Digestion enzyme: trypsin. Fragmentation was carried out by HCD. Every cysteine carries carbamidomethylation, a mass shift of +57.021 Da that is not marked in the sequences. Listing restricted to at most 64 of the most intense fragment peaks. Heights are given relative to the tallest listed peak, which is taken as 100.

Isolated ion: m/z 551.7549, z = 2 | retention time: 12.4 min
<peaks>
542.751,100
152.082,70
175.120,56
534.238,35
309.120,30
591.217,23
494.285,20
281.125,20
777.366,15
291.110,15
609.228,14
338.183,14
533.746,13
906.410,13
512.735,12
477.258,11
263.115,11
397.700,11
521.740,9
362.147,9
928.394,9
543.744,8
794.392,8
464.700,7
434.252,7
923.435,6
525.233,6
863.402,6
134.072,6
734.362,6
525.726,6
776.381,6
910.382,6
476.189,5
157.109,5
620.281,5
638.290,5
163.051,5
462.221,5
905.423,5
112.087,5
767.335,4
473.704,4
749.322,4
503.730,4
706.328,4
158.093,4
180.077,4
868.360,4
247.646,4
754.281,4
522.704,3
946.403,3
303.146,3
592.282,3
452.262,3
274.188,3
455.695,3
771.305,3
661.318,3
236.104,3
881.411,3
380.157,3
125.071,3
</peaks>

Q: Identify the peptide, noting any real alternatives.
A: [Acetyl]-HEANDYRR
Estimated confidence: confident, 99%

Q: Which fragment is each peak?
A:
ion	m/z
y1	175.120
y3	494.285
y6	794.392
y6++	397.700
y7	923.435
y7++	462.221
b1	180.077
b2	309.120
b3	380.157
b5	609.228
b7	928.394
b7++	464.700
y1-H2O	157.109
y1-NH3	158.093
y3-NH3	477.258
y4-NH3	592.282
y5-NH3	706.328
y6-H2O	776.381
y6-NH3	777.366
y7-H2O	905.423
y7-NH3	906.410
b2-H2O	291.110
b3-H2O	362.147
b4-H2O	476.189
b5-H2O	591.217
b6-H2O	754.281
b7-H2O	910.382
b7-H2O++	455.695
a1	152.082
a2	281.125
precursor-H2O++	542.751
R-NH3 immonium	112.087

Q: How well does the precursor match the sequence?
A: Since the calculated m/z is 551.7549, the error works out to +0.1 ppm.